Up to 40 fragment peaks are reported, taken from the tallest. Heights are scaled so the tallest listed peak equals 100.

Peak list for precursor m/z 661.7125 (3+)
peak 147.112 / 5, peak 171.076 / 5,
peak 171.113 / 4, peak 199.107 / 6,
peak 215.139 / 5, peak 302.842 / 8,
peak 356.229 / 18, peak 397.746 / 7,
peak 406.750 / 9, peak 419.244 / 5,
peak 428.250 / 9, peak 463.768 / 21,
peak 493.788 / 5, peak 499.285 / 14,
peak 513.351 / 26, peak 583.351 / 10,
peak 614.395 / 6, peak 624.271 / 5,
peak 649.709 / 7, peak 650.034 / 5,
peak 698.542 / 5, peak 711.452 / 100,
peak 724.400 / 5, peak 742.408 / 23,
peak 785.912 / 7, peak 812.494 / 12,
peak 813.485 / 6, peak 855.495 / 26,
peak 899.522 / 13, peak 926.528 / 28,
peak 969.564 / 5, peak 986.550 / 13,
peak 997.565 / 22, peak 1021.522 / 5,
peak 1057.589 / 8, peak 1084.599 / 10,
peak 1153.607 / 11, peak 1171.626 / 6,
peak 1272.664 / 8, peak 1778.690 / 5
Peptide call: ELRIETIAASSTPTPIRK (confidence 99%)
Elemental formula: C86H151N25O28 | Calculated mass: 1982.1160 Da | Matched intensity: 87% | Bonds covered: 10 of 17 | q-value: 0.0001 | Observed mass: 1982.116 Da | Order taken from the database: E1-T6, P15-R17
Matched peaks: y_6+ (711.452), b_8+ (926.528), b_7+ (855.495), y_4+ (513.351), b_6+ (742.408), b_9+ (997.565), b_8++ (463.768), y_6++ (356.229), b_9++ (499.285), y_8+ (899.522), y_9+ (986.550), y_7+ (812.494), b_11-H2O+ (1153.607), b_10+ (1084.599), y_7++ (406.750), b_7++ (428.250), y_10+ (1057.589), b_12+ (1272.664), y_7-H2O++ (397.746), internal TP (199.107), b_11+ (1171.626), y_5+ (614.395), y_9++ (493.788), b_7-H2O++ (419.244), a_2+ (215.139), y_1+ (147.112), b_6-H2O+ (724.400), a_9+ (969.564), internal TP-CO (171.113)

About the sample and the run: The analysed material came from Mus musculus. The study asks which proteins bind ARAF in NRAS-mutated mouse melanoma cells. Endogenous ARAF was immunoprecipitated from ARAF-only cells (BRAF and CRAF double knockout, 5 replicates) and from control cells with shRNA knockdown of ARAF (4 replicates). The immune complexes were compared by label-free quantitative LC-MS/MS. Sample conditions: strain: NRAS-mutated mouse melanoma cells; material: cultured melanoma cells; medium: HAM F-12 with 10% fetal bovine serum; extract: anti-ARAF immunoprecipitation, on-bead tryptic digest. Digestion: trypsin. The instrument in this experiment was Q Exactive HF-X; ions were fragmented by HCD.